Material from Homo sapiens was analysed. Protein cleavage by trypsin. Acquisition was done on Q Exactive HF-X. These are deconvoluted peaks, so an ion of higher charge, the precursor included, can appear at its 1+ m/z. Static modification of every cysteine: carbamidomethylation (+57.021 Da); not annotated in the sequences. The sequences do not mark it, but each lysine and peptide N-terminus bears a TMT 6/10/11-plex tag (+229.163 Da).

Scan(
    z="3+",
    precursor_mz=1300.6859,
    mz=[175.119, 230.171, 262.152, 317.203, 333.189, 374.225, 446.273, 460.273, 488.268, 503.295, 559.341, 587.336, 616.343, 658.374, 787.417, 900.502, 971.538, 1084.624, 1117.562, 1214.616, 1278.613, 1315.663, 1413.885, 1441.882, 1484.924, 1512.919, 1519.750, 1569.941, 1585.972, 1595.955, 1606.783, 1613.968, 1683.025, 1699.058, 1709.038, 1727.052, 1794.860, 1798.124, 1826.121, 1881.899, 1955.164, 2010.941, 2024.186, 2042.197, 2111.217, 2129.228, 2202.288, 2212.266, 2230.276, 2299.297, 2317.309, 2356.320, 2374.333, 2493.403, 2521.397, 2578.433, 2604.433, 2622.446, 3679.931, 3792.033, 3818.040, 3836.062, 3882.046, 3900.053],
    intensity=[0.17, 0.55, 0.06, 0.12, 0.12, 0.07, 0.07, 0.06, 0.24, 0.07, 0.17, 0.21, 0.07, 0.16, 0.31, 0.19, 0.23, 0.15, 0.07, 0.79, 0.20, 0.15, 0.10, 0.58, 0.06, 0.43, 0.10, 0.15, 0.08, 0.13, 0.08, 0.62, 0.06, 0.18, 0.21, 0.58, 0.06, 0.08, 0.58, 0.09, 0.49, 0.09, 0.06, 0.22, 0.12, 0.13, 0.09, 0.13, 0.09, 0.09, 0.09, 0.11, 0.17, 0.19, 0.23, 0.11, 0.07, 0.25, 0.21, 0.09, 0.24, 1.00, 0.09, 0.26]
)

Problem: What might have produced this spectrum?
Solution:
  SGNVAELALKATLVESSTSGFTPGGGGSSVSM(ox)IASR	probable, 95%

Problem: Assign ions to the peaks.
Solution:
y1	175.12
whole tag	230.17
y2	262.15
b1	317.20
y3	333.19
b2	374.23
y4	446.27
a3	460.27
b3	488.27
a4	559.34
b4	587.34
y6-64	616.34
b5	658.37
b6	787.42
b7	900.50
b8	971.54
b9	1084.62
y13-64	1117.56
y14-64	1214.62
y14	1278.61
y15-64	1315.66
a10	1413.89
b10	1441.88
a11	1484.92
b11	1512.92
y17-64	1519.75
a12	1585.97
b12-18	1595.96
y18-64	1606.78
b12	1613.97
a13	1699.06
b13-18	1709.04
b13	1727.05
y20-64	1794.86
a14	1798.12
b14	1826.12
y21-64	1881.90
b15	1955.16
y22-64	2010.94
b16-18	2024.19
b16	2042.20
b17-18	2111.22
b17	2129.23
a18	2202.29
b18-18	2212.27
b18	2230.28
b19-18	2299.30
b19	2317.31
b20-18	2356.32
b20	2374.33
a21	2493.40
b21	2521.40
b22-18	2604.43
b22	2622.45
precursor	3900.05

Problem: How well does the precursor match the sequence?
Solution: The calculated value is m/z 1300.6857, and the resulting error is +0.2 ppm.

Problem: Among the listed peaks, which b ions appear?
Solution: b1, b2, b3, b4, b5, b6, b7, b8, b9, b10, b11, b12, b13, b14, b15, b16, b17, b18, b19, b20, b21 and b22.

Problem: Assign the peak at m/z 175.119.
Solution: Ion: y1. m/z: 175.119. Corresponds to the last residue (R), charge 1+.